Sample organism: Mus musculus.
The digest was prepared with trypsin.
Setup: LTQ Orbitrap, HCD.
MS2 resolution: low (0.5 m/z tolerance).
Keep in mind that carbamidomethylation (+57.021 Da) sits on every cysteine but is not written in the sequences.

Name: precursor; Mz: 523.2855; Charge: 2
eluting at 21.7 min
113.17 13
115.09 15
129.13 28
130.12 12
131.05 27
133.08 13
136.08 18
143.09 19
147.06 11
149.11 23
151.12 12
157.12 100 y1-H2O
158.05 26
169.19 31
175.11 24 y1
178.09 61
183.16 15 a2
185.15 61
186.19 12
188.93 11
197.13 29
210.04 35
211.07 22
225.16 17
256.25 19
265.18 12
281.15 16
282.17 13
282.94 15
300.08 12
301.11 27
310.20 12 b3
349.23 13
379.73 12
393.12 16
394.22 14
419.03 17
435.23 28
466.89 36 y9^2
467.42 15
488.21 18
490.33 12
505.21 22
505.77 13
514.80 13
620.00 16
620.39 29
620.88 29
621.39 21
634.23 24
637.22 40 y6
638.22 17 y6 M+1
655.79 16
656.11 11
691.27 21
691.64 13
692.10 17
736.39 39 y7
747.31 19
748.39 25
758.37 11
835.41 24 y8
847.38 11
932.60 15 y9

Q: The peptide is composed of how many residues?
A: 10 residues.

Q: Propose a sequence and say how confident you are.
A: IPVVSSSSNR
Match confidence: very high, 99%
Competing matches: none

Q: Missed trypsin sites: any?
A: The peptide contains none.

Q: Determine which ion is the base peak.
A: m/z 157.12: y1-H2O, the last residue (R), charge 1+ after loss of water.

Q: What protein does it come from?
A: S100P-binding protein (S100pbp, Q9D5K4), residues 254 to 263.